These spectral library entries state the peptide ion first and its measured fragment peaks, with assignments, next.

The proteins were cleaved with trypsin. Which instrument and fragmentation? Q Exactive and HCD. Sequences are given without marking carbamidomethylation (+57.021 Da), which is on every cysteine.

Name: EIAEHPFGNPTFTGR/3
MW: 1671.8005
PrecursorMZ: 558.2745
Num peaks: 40
120.081 16 imm F
129.103 20
136.076 11
171.114 17
175.120 11 y1
197.130 34
215.140 43 a2
225.125 9 b2-H2O
320.137 9 int. AEH-H2O
333.190 25 y3
338.148 26 int. AEH
339.683 50 y6++
379.678 15
416.197 13 int. PFGN
445.707 11
472.257 9
480.259 100 y4
534.266 16
546.269 10
547.274 12 y10++
562.264 41 b5-H2O
563.276 10
581.308 56 y5
591.289 22
606.801 10 y11-H2O++
615.323 30
660.351 22 y6-H2O
678.362 54 y6
715.852 21 y13++
728.400 13
732.357 9
806.388 15 b7-H2O
831.427 15
863.419 16 b8-H2O
880.432 13
932.435 20
977.454 56 b9-H2O
995.458 19 b9
996.484 12 y9
1093.550 41 y10
Conf.: firm, 99%